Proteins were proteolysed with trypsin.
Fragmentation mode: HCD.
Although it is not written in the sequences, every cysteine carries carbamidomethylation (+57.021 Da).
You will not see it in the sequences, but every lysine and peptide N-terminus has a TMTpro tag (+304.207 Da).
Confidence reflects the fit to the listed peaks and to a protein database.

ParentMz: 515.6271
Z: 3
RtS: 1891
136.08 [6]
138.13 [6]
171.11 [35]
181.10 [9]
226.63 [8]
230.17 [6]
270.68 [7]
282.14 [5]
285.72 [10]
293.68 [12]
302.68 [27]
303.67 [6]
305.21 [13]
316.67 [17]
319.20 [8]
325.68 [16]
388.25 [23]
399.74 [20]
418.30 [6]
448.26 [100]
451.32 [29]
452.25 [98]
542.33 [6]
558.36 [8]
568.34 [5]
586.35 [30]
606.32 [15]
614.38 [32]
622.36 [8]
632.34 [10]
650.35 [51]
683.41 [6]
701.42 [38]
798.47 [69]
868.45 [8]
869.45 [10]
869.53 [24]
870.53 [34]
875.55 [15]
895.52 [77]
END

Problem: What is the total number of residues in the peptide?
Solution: 8 residues in total.

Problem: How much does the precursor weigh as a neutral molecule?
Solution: 1543.859 Da, from (m/z − 1.00728) × 3.

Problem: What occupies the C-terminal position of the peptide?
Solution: Lysine, i.e. K.

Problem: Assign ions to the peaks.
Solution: 451.32 y1 | 614.38 y2 | 701.42 y3 | 798.47 y4 | 399.74 y4^2+ | 895.52 y5 | 448.26 y5^2+ | 452.25 b1 | 650.35 b3 | 683.41 y3-18 | 586.35 b3-64 | 632.34 b3-18 | 622.36 a3 | 282.14 internal PPS | 136.08 imm. Y | 305.21 tag ion

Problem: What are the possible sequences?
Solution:
  M(ox)PTPPSYK | 99%

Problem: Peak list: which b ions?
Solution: b1 and b3.